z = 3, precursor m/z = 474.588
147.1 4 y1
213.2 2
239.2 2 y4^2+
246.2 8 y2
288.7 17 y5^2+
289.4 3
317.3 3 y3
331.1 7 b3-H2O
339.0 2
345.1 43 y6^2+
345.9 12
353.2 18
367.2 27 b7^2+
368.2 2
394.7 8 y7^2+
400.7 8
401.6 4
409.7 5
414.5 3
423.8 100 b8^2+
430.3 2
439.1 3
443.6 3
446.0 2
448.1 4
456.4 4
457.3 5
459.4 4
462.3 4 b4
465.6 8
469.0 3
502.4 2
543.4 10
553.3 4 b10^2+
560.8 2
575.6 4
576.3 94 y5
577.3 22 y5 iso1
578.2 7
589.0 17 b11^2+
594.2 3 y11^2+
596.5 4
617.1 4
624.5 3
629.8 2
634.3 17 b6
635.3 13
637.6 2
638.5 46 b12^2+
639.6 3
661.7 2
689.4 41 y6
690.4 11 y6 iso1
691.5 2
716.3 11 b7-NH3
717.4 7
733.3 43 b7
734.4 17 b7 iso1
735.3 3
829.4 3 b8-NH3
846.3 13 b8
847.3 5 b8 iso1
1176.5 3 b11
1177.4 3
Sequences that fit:
- YANIGDVIVC(cam)AVK (confidence 0.99)
Mods: carbamidomethylation on C10 | Formula: C63H104N16O19S | Share of listed intensity explained: 77% | Bond coverage: 9 of 12 | Taxon: Eubacterium limosum | Measured neutral mass: 1420.742 Da | Stretches of unproven order: Y1-A2, N3-I4, G5-D6

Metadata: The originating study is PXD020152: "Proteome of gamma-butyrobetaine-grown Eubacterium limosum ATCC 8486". The sample was obtained from Eubacterium limosum. Digestion was done with trypsin. MS instrument: Orbitrap Fusion. Fragment masses are of low resolution, good to about 0.5 m/z.